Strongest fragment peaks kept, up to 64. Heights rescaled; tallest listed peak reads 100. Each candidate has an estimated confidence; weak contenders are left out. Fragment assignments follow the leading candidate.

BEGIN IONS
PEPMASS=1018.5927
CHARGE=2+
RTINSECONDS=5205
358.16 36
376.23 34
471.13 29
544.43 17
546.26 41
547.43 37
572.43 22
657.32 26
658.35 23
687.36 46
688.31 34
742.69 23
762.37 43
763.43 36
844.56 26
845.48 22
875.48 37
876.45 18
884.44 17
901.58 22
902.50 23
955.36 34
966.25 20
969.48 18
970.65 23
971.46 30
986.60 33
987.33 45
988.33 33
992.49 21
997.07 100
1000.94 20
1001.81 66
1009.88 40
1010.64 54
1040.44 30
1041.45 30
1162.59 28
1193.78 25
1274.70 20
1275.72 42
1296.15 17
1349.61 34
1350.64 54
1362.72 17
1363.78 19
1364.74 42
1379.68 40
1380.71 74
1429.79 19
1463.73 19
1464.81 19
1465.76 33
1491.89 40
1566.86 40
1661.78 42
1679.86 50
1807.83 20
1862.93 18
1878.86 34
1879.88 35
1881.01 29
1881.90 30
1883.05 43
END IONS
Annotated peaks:
376.23,y1 +K(+229.16)
546.26,y3 +GL
762.37,y5 +SE
875.48,y6 +L
1363.78,y11
358.16,b1 +(+229.16)-Q
471.13,b2 +L
572.43,b3 +T
844.56,b6 +TGN
901.58,b7 +G
1274.70,b10 +LFL
657.32,y4-H2O
884.44,b7-NH3
544.43,a3
1009.88,p-H2O++
876.45,y6 13C
Top hit: (+229.16)-QLTTGNGLFLSEGLK(+229.16) (prob. 99%)
Modified residues: a TMT 6/10/11-plex tag on the N-terminus and a TMT 6/10/11-plex tag on K15
Elemental formula: C86[13C]8H156N20[15N]2O27
Monoisotopic mass: 2035.1719 Da
Explained intensity: 21%
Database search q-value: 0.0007
From protein: Alpha-1-antitrypsin (SERPINA1, P01009)
Residues: 135-149
Termini: one end was not made by the enzyme
Order taken from the database: G5-N6, L8-F9, S11-E12, G13-L14

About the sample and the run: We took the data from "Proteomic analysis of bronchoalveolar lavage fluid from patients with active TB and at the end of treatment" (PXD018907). The sample derives from Homo sapiens. Sample conditions: material: bronchoalveolar lavage fluid supernatant; mixed groups: active TB pretreatment and end of treatment in one TMT set; extract: albumin and IgG depleted, C18 StageTip fractionated peptides; fraction: fraction 7. Protein digestion was performed with trypsin. Peptides were fragmented with CID and the spectra were recorded on Orbitrap Fusion Lumos. Low-resolution MS/MS; allow 0.5 m/z on fragment masses.